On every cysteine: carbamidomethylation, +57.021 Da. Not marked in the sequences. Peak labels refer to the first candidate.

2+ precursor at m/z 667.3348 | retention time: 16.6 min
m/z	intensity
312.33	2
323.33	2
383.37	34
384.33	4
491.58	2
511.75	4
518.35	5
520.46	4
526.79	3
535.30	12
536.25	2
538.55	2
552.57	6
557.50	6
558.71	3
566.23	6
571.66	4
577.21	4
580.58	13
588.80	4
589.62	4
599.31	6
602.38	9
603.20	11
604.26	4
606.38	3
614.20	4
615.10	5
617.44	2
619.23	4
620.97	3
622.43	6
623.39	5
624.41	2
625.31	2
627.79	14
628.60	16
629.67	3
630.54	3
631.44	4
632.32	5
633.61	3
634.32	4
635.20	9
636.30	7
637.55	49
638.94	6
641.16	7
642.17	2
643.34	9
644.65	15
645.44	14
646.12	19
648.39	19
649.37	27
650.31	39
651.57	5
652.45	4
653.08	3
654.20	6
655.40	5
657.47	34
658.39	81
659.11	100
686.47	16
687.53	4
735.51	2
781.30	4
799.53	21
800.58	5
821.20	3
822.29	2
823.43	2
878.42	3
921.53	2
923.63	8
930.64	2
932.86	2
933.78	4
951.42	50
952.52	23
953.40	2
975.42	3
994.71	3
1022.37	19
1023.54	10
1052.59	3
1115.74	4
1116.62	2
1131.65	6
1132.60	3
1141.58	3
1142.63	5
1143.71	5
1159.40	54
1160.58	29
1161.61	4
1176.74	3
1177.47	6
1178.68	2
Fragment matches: 312.33 y2+ +HR, 383.37 y3+ +A, 599.31 y5+ +SE, 686.47 y6+ +S, 799.53 y7+ +I, 535.30 b4+, 648.39 b5+ +I, 735.51 b6+ +S, 951.42 b8+ +SE, 1022.37 b9+ +A, 1159.40 b10+ +H, 580.58 b10++, 1052.59 y9-NH3+, 518.35 b4-NH3+, 631.44 b5-NH3+, 1141.58 b10-H2O+, 1142.63 b10-NH3+, 658.39 precursor-H2O++, 384.33 y3+ M+1, 536.25 b4+ M+1, 687.53 y6+ M+1, 800.58 y7+ M+1, 952.52 b8+ M+1, 1023.54 b9+ M+1, 1160.58 b10+ M+1
What it could be:
- YTNRISSEAHR - almost certain, 99%
Molecular formula: C55H88N20O19 | Error: +1.2 ppm | Explained intensity: 42% | Bond coverage: 6 of 10 | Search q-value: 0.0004 | Protein: Xaa-Pro dipeptidase (Pepd, Q11136) | Organism: Mus musculus | Neutral mass: 1332.655 Da | Order taken from the database: Y1-R4, S7-E8

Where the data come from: The sample was sourced from Mus musculus. Sample details: run type: fraction series; material: bone marrow-derived macrophage conditioned medium; medium: serum-free medium; time: 24 hours culture; extract: SDS-PAGE gel slices, in-gel trypsin digest. Protein digestion was performed with trypsin. These spectra were measured on LTQ Orbitrap. Expect fragment mass errors of up to 0.5 m/z.